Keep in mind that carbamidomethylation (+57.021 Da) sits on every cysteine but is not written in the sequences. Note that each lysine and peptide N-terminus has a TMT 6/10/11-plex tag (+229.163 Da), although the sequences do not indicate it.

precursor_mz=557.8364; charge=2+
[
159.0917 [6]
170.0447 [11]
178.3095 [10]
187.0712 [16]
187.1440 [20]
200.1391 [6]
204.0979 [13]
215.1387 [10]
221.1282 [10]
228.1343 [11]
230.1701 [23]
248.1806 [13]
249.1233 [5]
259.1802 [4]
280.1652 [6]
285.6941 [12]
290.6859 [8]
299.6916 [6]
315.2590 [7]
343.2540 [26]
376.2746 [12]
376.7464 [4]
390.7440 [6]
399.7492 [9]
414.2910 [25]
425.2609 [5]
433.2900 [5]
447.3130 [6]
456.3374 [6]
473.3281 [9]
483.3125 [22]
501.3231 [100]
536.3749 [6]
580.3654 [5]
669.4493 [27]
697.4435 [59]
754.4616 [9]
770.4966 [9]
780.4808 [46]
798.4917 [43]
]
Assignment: LASPVTLNA, 0.99
PTMs: only the fixed ones
Share of listed intensity explained: 75%
Cleavages seen: 6 of 8
Neutral mass: 1113.658 Da
Residues the ladder does not order: P4-V5, N8-A9
Interpreted peaks:
ion	m/z
y2-NH3	187.0712
int. TL-CO	187.1440
int. LN-CO	200.1391
y2	204.0979
int. TL	215.1387
int. LN	228.1343
tag ion	230.1701
a1	315.2590
b1	343.2540
b2	414.2910
a3	473.3281
b3-H2O	483.3125
b3	501.3231
b4-H2O	580.3654
a5	669.4493
b5	697.4435
a6	770.4966
b6-H2O	780.4808
b6	798.4917

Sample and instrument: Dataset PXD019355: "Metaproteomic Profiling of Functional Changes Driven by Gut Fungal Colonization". Material from Mus musculus was analysed. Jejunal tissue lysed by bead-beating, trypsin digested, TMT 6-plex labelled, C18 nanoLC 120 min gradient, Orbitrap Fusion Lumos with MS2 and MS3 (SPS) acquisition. The sample: material: jejunal tissue. Digestion enzyme: trypsin. Recorded with HCD fragmentation (instrument: Orbitrap Fusion Lumos).